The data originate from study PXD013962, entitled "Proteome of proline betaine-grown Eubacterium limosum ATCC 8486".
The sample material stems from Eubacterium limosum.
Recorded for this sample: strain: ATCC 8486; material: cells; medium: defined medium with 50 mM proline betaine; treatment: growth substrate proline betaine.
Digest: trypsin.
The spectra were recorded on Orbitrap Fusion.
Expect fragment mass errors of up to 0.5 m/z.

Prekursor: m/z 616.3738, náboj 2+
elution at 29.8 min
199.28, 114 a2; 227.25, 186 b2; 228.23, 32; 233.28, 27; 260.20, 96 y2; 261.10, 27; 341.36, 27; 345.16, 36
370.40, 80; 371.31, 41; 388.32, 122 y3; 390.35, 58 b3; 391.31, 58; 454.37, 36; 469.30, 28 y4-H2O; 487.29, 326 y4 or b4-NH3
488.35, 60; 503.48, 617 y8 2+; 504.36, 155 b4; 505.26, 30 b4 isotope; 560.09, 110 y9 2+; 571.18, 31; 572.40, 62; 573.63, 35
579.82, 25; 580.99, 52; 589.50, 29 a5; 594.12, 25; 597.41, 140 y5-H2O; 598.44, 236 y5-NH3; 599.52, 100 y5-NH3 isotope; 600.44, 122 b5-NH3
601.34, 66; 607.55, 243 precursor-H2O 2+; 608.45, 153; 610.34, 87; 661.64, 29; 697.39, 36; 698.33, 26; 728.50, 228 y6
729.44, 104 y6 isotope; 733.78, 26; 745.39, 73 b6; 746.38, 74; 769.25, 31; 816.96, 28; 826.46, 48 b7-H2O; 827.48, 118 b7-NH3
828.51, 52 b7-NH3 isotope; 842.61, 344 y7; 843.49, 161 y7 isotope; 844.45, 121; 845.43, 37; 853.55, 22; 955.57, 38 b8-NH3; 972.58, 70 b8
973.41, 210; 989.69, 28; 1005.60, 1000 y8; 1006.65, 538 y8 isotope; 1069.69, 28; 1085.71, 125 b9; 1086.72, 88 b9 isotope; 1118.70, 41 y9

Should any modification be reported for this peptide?
No reportable modification.

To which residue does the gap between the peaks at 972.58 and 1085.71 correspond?
The observed gap, 113.13, agrees with the residue mass of leucine or isoleucine (L/I), 113.08.

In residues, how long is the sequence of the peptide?
Residue count: 10.

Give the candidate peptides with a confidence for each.
ILYNLQVQLK (prob. 99%)

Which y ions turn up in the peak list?
y2, y3, y6, y7, y8 and y9.

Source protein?
ATPase (B2M23_10095, A0AAC9QTZ6), residues 122 to 131 (other genes whose proteins hold it: 1).

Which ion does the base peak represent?
That's y8 at m/z 1005.60, in other words the last 8 residues (YNLQVQLK), charge 1+.

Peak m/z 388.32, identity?
m/z 388.32 corresponds to y3, i.e. the last 3 residues (QLK), charge 1+.